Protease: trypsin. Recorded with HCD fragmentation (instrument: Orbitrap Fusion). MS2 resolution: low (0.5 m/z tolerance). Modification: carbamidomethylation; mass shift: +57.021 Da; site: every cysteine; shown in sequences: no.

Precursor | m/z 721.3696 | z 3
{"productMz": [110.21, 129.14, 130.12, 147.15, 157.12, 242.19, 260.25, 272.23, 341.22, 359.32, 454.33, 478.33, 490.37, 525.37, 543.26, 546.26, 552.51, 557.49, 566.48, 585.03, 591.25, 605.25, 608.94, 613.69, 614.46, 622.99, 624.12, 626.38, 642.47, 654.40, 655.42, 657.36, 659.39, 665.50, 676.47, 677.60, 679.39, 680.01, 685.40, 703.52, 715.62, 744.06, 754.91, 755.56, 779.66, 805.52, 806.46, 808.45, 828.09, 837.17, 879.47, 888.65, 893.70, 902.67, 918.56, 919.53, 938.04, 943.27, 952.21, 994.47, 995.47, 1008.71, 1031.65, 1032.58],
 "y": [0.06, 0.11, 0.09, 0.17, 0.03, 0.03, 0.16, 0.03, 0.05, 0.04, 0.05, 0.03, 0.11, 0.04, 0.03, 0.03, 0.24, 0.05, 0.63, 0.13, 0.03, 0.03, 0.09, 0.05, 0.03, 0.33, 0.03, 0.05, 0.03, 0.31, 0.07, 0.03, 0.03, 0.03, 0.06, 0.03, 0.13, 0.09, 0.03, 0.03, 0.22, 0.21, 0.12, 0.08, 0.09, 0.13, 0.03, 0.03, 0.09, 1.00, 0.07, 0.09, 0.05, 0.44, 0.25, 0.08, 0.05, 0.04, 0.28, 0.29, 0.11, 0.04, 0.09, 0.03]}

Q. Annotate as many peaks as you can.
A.
| m/z | ion |
|---|---|
| 147.15 | y1 +K |
| 260.25 | y2 +I |
| 359.32 | y3 +V |
| 490.37 | y4 +M |
| 605.25 | y5 +D |
| 676.47 | y6 +A |
| 805.52 | y7 +E |
| 918.56 | y8 +L |
| 1031.65 | y9 +L |
| 585.03 | y10^2 +H |
| 642.47 | y11^2 +D |
| 754.91 | y14^2 +PGA |
| 454.33 | b4 |
| 525.37 | b5 +A |
| 654.40 | b6 +E |
| 808.45 | b8 +PG |
| 879.47 | b9 +A |
| 994.47 | b10 +D |
| 566.48 | b11^2 +H |
| 622.99 | b12^2 +L |
| 679.39 | b13^2 +L |
| 744.06 | b14^2 +E |
| 779.66 | b15^2 +A |
| 837.17 | b16^2 +D |
| 902.67 | b17^2 +M |
| 952.21 | b18^2 +V |
| 1008.71 | b19^2 +I |
| 659.39 | y6-NH3 |
| 828.09 | b16-H2O^2 |
| 626.38 | a6 |
| 129.14 | a1 or y1-H2O |
| 715.62 | precursor-H2O^3 |
| 110.21 | H immonium |
| 655.42 | b6 13C |
| 677.60 | y6 13C |
| 806.46 | y7 13C |
| 995.47 | b10 13C |
| 1032.58 | y9 13C |

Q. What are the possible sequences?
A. RAPEAEPGADHLLEADMVIK
Chance of being right: 99%

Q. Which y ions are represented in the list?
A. y1, y2, y3, y4, y5, y6, y7, y8, y9, y10, y11 and y14.

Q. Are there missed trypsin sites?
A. It contains 1, located after R1.